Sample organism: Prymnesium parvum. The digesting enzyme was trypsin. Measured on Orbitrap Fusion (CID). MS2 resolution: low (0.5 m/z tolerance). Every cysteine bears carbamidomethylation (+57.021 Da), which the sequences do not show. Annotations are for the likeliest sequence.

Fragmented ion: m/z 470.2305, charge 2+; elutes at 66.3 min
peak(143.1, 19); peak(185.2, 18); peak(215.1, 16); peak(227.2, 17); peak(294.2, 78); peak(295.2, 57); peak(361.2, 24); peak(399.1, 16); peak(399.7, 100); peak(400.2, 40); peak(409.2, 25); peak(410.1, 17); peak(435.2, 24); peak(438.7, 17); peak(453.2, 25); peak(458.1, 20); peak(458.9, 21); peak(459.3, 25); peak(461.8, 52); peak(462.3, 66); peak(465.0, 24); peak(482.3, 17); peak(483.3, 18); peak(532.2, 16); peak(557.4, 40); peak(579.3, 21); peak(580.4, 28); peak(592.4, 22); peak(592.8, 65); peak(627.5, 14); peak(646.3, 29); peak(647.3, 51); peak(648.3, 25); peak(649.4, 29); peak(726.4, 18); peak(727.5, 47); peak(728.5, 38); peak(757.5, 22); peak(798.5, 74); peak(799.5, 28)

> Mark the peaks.
294.2 y2, 409.2 y3, 579.3 y5, 726.4 y6, 399.7 y7 2+, 143.1 b2, 361.2 b4, 646.3 b7, 400.2 b5-H2O

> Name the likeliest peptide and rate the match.
AAAM(+15.99)GLDFK, 99%

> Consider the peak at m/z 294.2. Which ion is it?
m/z 294.2 is due to y2, that is, the last 2 residues (FK), charge 1+.